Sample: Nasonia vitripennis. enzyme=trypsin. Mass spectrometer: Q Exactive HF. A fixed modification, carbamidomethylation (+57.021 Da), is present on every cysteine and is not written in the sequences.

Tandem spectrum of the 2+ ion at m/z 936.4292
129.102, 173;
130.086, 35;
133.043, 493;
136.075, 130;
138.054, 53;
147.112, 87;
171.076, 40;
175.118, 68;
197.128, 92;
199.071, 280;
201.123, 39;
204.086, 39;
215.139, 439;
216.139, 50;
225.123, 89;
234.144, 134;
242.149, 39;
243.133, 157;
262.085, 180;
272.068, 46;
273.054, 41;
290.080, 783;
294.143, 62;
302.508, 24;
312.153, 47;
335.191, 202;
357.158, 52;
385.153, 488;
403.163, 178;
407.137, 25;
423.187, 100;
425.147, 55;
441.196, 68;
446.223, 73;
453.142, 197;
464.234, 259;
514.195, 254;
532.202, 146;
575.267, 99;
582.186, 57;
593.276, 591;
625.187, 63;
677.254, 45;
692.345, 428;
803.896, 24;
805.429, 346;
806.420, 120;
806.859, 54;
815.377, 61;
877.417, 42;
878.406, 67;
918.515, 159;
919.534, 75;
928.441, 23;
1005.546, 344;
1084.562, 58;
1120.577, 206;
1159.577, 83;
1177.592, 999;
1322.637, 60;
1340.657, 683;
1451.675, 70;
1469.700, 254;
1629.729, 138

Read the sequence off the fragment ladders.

Precursor at m/z 936.4292 and 2+, hence neutral mass 1870.844 Da.

y series, C-terminal residue first, counted from water plus a proton (19.018):
y1 147.112: +128.094 = K
y2 234.144: +87.032 = S
y3 335.191: +101.047 = T
y4 464.234: +129.043 = E
y5 593.276: +129.042 = E
y6 692.345: +99.069 = V
y7 805.429: +113.084 = L/I
y8 918.515: +113.086 = L/I
y9 1005.546: +87.031 = S
y10 1120.577: +115.031 = D
y11 1177.592: +57.015 = G
y12 1340.657: +163.065 = Y
y13 1469.700: +129.043 = E
y14 1629.729: +160.029 = C(+57.02)
Beyond the last y ion, up to the whole peptide (MH+): 242.12 = a gap consistent with E + L/I, or K + N

b series, read from the N-terminus, starting from a proton (1.007):
b2 243.133: +242.126 = a gap consistent with E + L/I, or K + N
b3 403.163: +160.030 = C(+57.02)
b4 532.202: +129.039 = E

The steps fix {242.126}CEYGDSLLVEETSK, where a mass stands for residues that they leave open. Read L as L or I.

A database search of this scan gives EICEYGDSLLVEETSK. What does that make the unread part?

- EI: calculated 242.127, observed 242.126
The peptide's calculated mass is 1870.851 Da.

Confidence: firm
Fragment assignments:
147.112	y(1)
234.144	y(2)
335.191	y(3)
464.234	y(4)
593.276	y(5)
692.345	y(6)
805.429	y(7)
918.515	y(8)
1005.546	y(9)
1120.577	y(10)
1177.592	y(11)
1340.657	y(12)
1469.700	y(13)
1629.729	y(14)
243.133	b(2)
403.163	b(3)
532.202	b(4)
129.102	y(1)-H2O
130.086	y(1)-NH3
446.223	y(4)-H2O
575.267	y(5)-H2O
1159.577	y(11)-H2O
1322.637	y(12)-H2O
1451.675	y(13)-H2O
806.859	y(14)-NH3++
225.123	b(2)-H2O
385.153	b(3)-H2O
514.195	b(4)-H2O
677.254	b(5)-H2O
215.139	a(2)
201.123	int. SL
262.085	int. CE-CO
272.068	int. CE-H2O
290.080	int. CE
453.142	int. CEY
133.043	immonium C(cam)
136.075	immonium Y